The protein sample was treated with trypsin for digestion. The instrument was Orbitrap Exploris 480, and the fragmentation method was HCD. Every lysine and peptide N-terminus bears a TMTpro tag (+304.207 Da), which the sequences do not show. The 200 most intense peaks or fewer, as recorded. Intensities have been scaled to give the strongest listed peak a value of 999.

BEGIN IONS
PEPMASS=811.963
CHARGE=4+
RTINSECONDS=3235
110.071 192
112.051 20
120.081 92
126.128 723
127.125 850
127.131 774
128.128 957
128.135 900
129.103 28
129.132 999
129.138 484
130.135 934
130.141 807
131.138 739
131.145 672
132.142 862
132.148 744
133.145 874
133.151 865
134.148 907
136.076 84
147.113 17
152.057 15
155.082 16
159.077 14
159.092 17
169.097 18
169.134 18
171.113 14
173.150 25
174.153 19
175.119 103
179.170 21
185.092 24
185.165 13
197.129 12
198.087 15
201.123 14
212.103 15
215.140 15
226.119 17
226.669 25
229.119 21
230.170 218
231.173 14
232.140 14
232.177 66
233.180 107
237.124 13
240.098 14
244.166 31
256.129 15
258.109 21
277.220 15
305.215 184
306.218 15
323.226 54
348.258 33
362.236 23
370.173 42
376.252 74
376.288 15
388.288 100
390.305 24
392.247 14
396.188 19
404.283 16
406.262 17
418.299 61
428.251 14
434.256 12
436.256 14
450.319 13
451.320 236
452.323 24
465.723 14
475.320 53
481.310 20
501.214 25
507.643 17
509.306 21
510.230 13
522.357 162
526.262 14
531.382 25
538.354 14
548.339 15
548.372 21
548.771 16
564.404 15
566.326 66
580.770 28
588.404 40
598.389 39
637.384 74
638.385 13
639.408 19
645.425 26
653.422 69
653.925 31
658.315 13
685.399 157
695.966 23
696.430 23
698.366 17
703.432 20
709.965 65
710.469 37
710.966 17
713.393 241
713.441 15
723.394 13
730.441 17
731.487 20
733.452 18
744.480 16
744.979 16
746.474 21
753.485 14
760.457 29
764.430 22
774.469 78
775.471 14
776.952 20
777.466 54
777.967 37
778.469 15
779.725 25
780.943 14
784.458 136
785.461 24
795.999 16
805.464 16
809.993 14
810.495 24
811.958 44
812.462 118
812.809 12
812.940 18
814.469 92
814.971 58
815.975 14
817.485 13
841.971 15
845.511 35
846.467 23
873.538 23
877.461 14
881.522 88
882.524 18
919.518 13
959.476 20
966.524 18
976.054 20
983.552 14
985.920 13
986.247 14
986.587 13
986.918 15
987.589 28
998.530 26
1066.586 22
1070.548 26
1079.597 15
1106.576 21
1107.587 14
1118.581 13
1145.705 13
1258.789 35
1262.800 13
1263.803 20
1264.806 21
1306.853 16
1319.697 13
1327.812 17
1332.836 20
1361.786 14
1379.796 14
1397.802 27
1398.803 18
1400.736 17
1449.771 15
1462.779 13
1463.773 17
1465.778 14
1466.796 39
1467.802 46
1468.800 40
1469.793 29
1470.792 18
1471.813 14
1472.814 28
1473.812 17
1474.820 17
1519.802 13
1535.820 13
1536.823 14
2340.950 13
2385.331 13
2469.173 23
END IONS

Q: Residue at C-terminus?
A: Lysine, i.e. K.

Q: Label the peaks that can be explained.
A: y1 +K at 451.320 | y2 +A at 522.357 | y3 +D at 637.384 | y4 +F at 784.458 | b1 +L at 418.299 | b2 +I at 531.382 | b3 +G at 588.404 | b4 +D at 703.432 | b5 +A at 774.469 | b6 +A at 845.511 | b7++ +K at 639.408 | b8++ +N at 696.430 | b9++ +Q at 760.457 | b10++ +V at 809.993 | a1 at 390.305 | a5 at 746.474 | precursor++++ at 811.958 | internal DAA at 258.109 | immonium F at 120.081 | whole tag at 305.215 | reporter ion at 126.128 | reporter ion at 127.125 | reporter ion at 127.131 | reporter ion at 128.128 | reporter ion at 128.135 | reporter ion at 129.132 | reporter ion at 129.138 | reporter ion at 130.135 | reporter ion at 130.141 | reporter ion at 131.138 | reporter ion at 131.145 | reporter ion at 132.142 | reporter ion at 132.148 | reporter ion at 133.145 | reporter ion at 133.151 | reporter ion at 134.148 | whole tag iso1 at 306.218 | y1 iso1 at 452.323 | y3 iso1 at 638.385 | b5 iso1 at 775.471 | y4 iso1 at 785.461 | b10++ iso1 at 810.495

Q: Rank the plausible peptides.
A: LIGDAAKNQVAMNPTNTIFDAK (almost certain)

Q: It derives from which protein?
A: Heat shock-related 70 kDa protein 2 (HSPA2, P54652), residues 51 to 72.